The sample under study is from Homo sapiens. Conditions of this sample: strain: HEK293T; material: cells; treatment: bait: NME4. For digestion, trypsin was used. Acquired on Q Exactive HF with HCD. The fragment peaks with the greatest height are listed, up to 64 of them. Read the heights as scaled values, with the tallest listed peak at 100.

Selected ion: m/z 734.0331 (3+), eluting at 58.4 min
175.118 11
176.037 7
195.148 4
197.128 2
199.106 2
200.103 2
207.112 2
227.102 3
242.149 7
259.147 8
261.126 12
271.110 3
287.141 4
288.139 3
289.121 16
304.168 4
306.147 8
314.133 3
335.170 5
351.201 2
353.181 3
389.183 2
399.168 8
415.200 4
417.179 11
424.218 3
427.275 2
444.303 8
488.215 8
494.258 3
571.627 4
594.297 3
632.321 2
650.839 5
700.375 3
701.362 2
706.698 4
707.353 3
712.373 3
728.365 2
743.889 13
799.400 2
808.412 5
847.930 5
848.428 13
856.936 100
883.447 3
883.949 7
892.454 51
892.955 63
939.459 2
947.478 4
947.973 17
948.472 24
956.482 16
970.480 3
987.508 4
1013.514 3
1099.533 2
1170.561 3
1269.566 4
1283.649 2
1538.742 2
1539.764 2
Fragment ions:
y1: 175.118
b1: 176.037
PE-CO internal: 199.106
QA internal: 200.103
PE internal: 227.102
LQ internal: 242.149
a2: 261.126
b2-H2O: 271.110
b2: 289.121
PES internal: 314.133
b3-CH4SO: 353.181
a3: 389.183
b3-H2O: 399.168
b3: 417.179
b4-CH4SO: 424.218
y3-NH3: 427.275
y3: 444.303
b4: 488.215
y7²⁺: 494.258
y9²⁺: 594.297
y10²⁺: 650.839
y11²⁺: 700.375
y12²⁺: 743.889
y13-H2O²⁺: 799.400
y13²⁺: 808.412
y14-H2O²⁺: 847.930
y14-NH3²⁺: 848.428
y14²⁺: 856.936
y15-H2O²⁺: 883.447
y15-NH3²⁺: 883.949
y15²⁺: 892.454
y15²⁺ 13C: 892.955
y16-H2O²⁺: 947.478
y16-NH3²⁺: 947.973
y16-NH3²⁺ 13C: 948.472
y16²⁺: 956.482
y7-NH3: 970.480
y7: 987.508
y8-NH3: 1099.533
y9-NH3: 1170.561
y10-NH3: 1283.649
Assignment: [Formyl]-M[Oxidation]LQAPESVLAEHYQDLRR
Match confidence: 0.90
Modifications: formylation on the N-terminus and oxidation on M1
Chemical formula: C94H150N28O31S
Monoisotopic mass: 2199.0743 Da
Precursor mass error: +1.5 ppm
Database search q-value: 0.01
Protein: Nucleoside diphosphate kinase, mitochondrial (NME4, O00746)
Species: Homo sapiens
Order not shown by the fragments: A10-E11, H12-D15, L16-R17